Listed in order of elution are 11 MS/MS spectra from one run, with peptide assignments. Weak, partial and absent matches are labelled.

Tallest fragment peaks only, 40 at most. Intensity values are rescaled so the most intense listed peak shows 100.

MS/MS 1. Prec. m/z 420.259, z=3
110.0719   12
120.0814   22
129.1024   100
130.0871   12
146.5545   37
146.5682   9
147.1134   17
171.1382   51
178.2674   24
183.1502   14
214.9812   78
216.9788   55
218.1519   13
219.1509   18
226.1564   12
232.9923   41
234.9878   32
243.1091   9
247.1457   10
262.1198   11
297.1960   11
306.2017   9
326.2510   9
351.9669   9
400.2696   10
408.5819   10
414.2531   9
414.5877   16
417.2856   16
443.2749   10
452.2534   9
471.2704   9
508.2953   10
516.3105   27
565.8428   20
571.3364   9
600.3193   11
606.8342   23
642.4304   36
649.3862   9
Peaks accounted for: 147.1134 y_1 +K, 218.1519 y_2 +A, 417.2856 y_4 +AK, 642.4304 y_6 +PK, 516.3105 y_9^2 +FNQ, 565.8428 y_10^2 +V, 129.1024 y_1-H2O, 130.0871 y_1-NH3, 471.2704 b_4-H2O, 600.3193 b_5-NH3, 414.2531 p-H2O^3, 414.5877 p-NH3^3, 297.1960 PKA internal, 120.0814 Imm-F
Peptide matches:
- KVFNQPKAKAK [almost certain]
Theoretical neutral mass: 1257.7557 Da; Cleavages seen: 6 of 10; Precursor neutral mass: 1257.755 Da

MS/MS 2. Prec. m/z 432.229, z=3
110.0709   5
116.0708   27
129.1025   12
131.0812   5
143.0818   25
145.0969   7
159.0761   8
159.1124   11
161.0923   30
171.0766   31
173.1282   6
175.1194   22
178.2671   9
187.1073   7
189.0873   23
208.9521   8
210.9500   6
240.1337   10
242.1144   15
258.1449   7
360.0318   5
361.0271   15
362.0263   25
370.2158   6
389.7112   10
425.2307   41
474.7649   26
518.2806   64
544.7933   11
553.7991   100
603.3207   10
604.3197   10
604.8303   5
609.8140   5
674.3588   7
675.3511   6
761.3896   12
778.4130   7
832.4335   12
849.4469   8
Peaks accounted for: 175.1194 y_1 +R, 778.4130 y_7, 389.7112 y_7^2, 849.4469 y_8 +A, 425.2307 y_8^2, 474.7649 y_9^2 +V, 518.2806 y_10^2 +S, 553.7991 y_11^2 +A, 604.3197 y_12^2 +T, 189.0873 b_2 +ST, 603.3207 y_5-NH3, 674.3588 y_6-NH3, 761.3896 y_7-NH3, 832.4335 y_8-NH3, 544.7933 y_11-H2O^2, 171.0766 b_2-H2O, 242.1144 b_3-H2O, 161.0923 a_2, 131.0812 AS-CO internal, 159.0761 AS internal, 159.1124 SV-CO internal, 187.1073 SV internal, 240.1337 ASV-H2O internal, 258.1449 ASV internal
Peptide matches:
- STASVASASTTRR [almost certain]
Theoretical neutral mass: 1293.6637 Da; Cleavages seen: 7 of 12; Precursor neutral mass: 1293.665 Da

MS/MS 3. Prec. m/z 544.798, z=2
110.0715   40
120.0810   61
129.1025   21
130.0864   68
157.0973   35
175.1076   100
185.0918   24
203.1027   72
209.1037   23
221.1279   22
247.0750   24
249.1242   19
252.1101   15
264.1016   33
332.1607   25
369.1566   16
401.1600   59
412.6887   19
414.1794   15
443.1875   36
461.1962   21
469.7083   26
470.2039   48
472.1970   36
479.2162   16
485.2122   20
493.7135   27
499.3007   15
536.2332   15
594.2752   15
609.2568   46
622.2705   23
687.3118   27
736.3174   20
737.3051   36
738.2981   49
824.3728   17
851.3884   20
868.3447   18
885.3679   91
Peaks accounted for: 499.3007 b_4, 129.1025 y_1-H2O, 130.0864 y_1-NH3
Peptide matches:
- RTQLPQSMK [about even]
Precursor neutral mass: 1087.581 Da
Further peaks fit a co-eluting peptide: TTFEHAHNM (2+), giving 203.1027 b_2, 264.1016 y_2, 401.1600 y_3, 472.1970 y_4, 479.2162 b_4, 609.2568 y_5, 687.3118 b_6, 738.2981 y_6, 824.3728 b_7, 885.3679 y_7

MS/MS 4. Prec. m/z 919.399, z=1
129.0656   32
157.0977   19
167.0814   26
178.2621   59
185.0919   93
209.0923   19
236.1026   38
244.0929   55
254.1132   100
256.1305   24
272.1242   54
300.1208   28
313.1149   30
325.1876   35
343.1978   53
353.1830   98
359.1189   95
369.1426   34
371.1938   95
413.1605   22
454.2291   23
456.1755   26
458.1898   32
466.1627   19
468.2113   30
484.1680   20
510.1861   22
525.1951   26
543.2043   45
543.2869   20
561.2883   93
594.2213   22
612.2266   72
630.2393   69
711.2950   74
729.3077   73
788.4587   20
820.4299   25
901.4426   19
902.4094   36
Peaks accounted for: 561.2883 y_6, 129.0656 b_2 +GA, 244.0929 b_3 +D, 359.1189 b_4 +D, 456.1755 b_5 +P, 543.2043 b_6 +S, 630.2393 b_7 +S, 729.3077 b_8 +V, 543.2869 y_6-H2O, 525.1951 b_6-H2O, 612.2266 b_7-H2O, 711.2950 b_8-H2O, 254.1132 PSS-H2O internal, 272.1242 PSS internal, 300.1208 DPS internal, 371.1938 PSSV internal
Peptide matches:
- GADDPSSVTA [almost certain]
Theoretical neutral mass: 918.3931 Da; Cleavages seen: 7 of 9; Precursor neutral mass: 918.392 Da

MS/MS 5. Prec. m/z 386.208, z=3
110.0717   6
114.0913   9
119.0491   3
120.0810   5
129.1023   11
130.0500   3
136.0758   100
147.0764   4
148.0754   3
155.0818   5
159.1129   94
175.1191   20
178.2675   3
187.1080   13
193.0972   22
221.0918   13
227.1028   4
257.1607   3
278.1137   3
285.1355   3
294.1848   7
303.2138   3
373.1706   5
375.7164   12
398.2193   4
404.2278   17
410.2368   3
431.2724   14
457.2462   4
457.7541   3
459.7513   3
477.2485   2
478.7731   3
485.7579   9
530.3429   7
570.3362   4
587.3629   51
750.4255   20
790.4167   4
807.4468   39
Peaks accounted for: 175.1191 y_1 +R, 303.2138 y_2 +K, 431.2724 y_3 +Q, 530.3429 y_4 +V, 587.3629 y_5 +G, 294.1848 y_5^2, 750.4255 y_6 +Y, 375.7164 y_6^2, 807.4468 y_7 +G, 404.2278 y_7^2, 485.7579 y_8^2 +Y, 187.1080 b_2 +SV, 257.1607 y_4-NH3^2, 570.3362 y_5-NH3, 790.4167 y_7-NH3, 477.2485 y_8-NH3^2, 159.1129 a_2, 193.0972 YG-CO internal, 221.0918 YG internal, 278.1137 GYG internal, 136.0758 Imm-Y
Peptide matches:
- SVYGYGVQKR [almost certain]
Theoretical neutral mass: 1155.6037 Da; Cleavages seen: 8 of 9; Precursor neutral mass: 1155.602 Da

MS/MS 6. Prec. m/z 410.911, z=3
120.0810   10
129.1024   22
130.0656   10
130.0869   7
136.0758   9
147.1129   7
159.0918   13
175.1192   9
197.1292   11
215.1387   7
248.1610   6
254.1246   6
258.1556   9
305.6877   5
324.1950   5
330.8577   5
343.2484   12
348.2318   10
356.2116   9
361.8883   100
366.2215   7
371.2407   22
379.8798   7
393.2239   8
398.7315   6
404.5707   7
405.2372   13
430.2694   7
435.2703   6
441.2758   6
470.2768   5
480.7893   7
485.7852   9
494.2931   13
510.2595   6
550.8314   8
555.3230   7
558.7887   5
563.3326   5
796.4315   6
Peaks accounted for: 435.2703 y_3 +LRF, 563.3326 y_4 +Q, 480.7893 y_7^2 +IRQ, 398.7315 b_6^2, 254.1246 b_2-NH3, 366.2215 b_3-H2O, 405.2372 p-NH3^3, 120.0810 Imm-F
Peptide matches:
- NRIRQQLRF [highly likely]
Theoretical neutral mass: 1229.7105 Da; Cleavages seen: 3 of 8; Precursor neutral mass: 1229.711 Da

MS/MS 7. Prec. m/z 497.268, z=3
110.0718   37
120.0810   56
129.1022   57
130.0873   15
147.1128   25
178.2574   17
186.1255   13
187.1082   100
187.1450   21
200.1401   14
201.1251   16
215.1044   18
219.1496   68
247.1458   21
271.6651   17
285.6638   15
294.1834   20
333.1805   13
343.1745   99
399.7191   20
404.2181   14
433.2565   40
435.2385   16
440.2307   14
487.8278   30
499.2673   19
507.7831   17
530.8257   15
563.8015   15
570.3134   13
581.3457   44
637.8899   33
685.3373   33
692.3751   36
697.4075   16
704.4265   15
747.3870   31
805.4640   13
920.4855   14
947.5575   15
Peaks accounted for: 147.1128 y_1 +K, 294.1834 y_2 +F, 247.1458 y_4^2 +QA, 692.3751 y_6 +AQ, 805.4640 y_7 +I, 920.4855 y_8 +D, 433.2565 b_3 +RLY, 570.3134 b_4 +H, 285.6638 b_4^2, 685.3373 b_5 +D, 343.1745 b_5^2, 399.7191 b_6^2 +I, 435.2385 b_7^2 +A, 499.2673 b_8^2 +Q, 129.1022 y_1-H2O, 130.0873 y_1-NH3, 110.0718 Imm-H, 120.0810 Imm-F
Peptide matches:
- RLYHDIAQQAFK [almost certain]
Theoretical neutral mass: 1488.7837 Da; Cleavages seen: 8 of 11; Precursor neutral mass: 1488.782 Da

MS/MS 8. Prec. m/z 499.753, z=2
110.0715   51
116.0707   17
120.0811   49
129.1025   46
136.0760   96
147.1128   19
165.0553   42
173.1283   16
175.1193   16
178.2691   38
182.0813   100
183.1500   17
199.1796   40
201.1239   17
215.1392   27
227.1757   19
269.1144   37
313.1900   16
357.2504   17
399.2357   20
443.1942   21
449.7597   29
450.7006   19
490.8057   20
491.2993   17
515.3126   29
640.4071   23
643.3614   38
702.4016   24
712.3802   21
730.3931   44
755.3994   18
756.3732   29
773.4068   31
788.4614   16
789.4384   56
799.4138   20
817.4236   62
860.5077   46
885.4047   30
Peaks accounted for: 182.0813 y_1 +Y, 269.1144 y_2 +S, 756.3732 y_6, 399.2357 b_3 +IER, 643.3614 b_5 +IM, 730.3931 b_6 +S, 817.4236 b_7 +S, 712.3802 b_6-H2O, 799.4138 b_7-H2O, 215.1392 a_2, 702.4016 a_6, 136.0760 Imm-Y
Peptide matches:
- IERIMSSY [almost certain]
Theoretical neutral mass: 997.4903 Da; Cleavages seen: 5 of 7; Precursor neutral mass: 997.491 Da

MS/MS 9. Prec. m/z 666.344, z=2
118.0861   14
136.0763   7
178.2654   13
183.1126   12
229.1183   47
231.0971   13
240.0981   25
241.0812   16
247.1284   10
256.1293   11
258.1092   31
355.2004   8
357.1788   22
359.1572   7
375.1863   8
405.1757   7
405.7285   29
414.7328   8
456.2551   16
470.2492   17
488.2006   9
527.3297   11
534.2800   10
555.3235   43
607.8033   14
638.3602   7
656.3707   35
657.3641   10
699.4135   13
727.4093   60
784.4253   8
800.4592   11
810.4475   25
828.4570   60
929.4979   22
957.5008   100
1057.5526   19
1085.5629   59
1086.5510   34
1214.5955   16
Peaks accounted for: 118.0861 y_1 +V, 247.1284 y_2 +E, 375.1863 y_3 +Q, 456.2551 b_4, 555.3235 b_5 +V, 656.3707 b_6 +T, 727.4093 b_7 +A, 828.4570 b_8 +T, 414.7328 b_8^2, 957.5008 b_9 +E, 1085.5629 b_10 +Q, 1214.5955 b_11 +E, 607.8033 b_11^2, 229.1183 y_2-H2O, 357.1788 y_3-H2O, 638.3602 b_6-H2O, 355.2004 b_7-H2O^2, 810.4475 b_8-H2O, 405.7285 b_8-H2O^2, 470.2492 b_9-H2O^2, 534.2800 b_10-H2O^2, 527.3297 a_5, 699.4135 a_7, 800.4592 a_8, 929.4979 a_9, 231.0971 TE internal, 240.0981 EQ-H2O internal, 258.1092 EQ internal, 359.1572 TEQ internal, 488.2006 TEQE internal
Peptide matches:
- REGIVTATEQEV [almost certain]
Theoretical neutral mass: 1330.6729 Da; Cleavages seen: 8 of 11; Precursor neutral mass: 1330.673 Da

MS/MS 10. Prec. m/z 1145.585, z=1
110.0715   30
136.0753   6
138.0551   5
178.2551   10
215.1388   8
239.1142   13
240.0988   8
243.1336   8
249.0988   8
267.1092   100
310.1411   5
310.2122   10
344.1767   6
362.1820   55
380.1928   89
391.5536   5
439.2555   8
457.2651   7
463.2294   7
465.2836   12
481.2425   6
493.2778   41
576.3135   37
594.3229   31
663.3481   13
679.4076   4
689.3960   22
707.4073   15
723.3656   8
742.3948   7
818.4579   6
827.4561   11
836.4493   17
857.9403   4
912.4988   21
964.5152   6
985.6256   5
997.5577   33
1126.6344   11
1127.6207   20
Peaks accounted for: 310.1411 y_2 +QY, 267.1092 b_2 +HE, 380.1928 b_3 +I, 493.2778 b_4 +I, 594.3229 b_5 +T, 707.4073 b_6 +L, 836.4493 b_7 +E, 964.5152 b_8 +Q, 576.3135 b_5-H2O, 689.3960 b_6-H2O, 239.1142 a_2, 465.2836 a_4, 215.1388 IT internal, 243.1336 EI internal, 457.2651 EIIT internal, 110.0715 Imm-H, 136.0753 Imm-Y
Peptide matches:
- HEIITLEQY [almost certain]
Theoretical neutral mass: 1144.5764 Da; Cleavages seen: 7 of 8; Precursor neutral mass: 1144.578 Da

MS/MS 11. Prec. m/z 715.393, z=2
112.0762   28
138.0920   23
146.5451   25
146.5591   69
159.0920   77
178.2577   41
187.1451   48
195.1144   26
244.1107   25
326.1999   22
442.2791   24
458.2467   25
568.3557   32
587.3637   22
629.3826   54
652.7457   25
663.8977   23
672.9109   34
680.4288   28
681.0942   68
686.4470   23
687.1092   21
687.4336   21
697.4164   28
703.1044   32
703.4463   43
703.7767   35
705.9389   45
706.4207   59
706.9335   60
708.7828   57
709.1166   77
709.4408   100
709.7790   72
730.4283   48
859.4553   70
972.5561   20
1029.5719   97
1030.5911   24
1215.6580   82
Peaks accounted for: 629.3826 y_6, 730.4283 y_7 +T, 859.4553 y_8 +E, 972.5561 y_9 +L, 1029.5719 y_10 +G, 1215.6580 y_11 +W, 458.2467 b_4, 187.1451 a_2, 159.0920 Imm-W
Peptide matches:
- TIWGLETGQVLGR [almost certain]
Theoretical neutral mass: 1428.7725 Da; Cleavages seen: 6 of 12; Precursor neutral mass: 1428.771 Da

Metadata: Sample: Homo sapiens. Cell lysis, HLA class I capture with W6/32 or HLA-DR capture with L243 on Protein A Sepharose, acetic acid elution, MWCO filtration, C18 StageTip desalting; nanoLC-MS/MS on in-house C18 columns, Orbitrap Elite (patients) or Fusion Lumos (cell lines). Protease: none. Fragmentation by HCD.